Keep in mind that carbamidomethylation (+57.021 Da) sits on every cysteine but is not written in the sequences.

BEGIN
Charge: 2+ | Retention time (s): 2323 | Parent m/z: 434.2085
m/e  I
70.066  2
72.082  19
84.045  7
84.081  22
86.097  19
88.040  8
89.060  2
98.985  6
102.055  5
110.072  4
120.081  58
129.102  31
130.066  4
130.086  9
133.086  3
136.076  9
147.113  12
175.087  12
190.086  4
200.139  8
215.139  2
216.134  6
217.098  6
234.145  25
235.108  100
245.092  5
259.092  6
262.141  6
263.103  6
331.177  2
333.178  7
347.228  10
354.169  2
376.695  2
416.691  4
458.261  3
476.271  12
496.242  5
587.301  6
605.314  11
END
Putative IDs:
- DFEELSK (80%)
- DFEEISK (15%)
Measured neutral mass: 866.402 Da
Annotation, assuming the first:
a(2)	235.108
Imm-F	120.081
y(1)-H2O	129.102
y(2)	234.145
Imm-K-NH3	84.081
Imm-L/I	86.097
y(1)	147.113
y(4)	476.271
y(5)	605.314
y(3)	347.228
y(1)-NH3	130.086
a(1)	88.040
Imm-E-H2O	84.045
b(2)	263.103
int(EE)	259.092
y(5)-H2O	587.301
y(2)-H2O	216.134
Imm-E	102.055
b(2)-H2O	245.092
y(4)-H2O	458.261
y(6)++	376.695

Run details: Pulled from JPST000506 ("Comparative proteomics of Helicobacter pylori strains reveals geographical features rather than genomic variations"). Proteolysis: trypsin.